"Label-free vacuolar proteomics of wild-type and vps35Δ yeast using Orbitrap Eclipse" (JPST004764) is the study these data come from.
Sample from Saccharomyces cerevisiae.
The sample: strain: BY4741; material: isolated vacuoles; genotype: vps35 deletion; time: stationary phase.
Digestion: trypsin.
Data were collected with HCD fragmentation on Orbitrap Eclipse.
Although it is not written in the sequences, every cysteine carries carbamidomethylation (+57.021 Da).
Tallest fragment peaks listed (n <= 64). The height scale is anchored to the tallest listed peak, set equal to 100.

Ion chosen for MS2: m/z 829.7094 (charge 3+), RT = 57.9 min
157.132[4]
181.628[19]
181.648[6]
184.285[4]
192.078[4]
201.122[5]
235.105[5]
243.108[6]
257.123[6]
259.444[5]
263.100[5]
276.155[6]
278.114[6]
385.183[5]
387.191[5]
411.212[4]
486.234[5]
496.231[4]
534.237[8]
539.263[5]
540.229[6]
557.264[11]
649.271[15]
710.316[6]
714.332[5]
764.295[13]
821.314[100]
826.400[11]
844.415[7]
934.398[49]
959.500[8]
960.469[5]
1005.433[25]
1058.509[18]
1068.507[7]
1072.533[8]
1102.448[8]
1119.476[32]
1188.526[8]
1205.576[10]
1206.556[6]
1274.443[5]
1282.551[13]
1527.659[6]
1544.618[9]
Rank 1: AANQTASSIVDFYNAIGDDEEEK 0.99
Precursor error: -0.9 ppm
Precursor neutral mass: 2486.106 Da
Order taken from the database: A1-N3, S7-I9, E22-K23
Matched peaks: 276.16 y2 | 534.24 y4 | 649.27 y5 | 764.30 y6 | 821.31 y7 | 934.40 y8 | 1005.43 y9 | 1119.48 y10 | 1282.55 y11 | 1544.62 y13 | 257.12 b3 | 385.18 b4 | 486.23 b5 | 557.26 b6 | 844.42 b9 | 1058.51 b11 | 1205.58 b12 | 387.19 y3-H2O | 1102.45 y10-NH3 | 539.26 b6-H2O | 826.40 b9-H2O | 201.12 int. SI | 243.11 int. NQ | 263.10 int. DF | 278.11 int. YN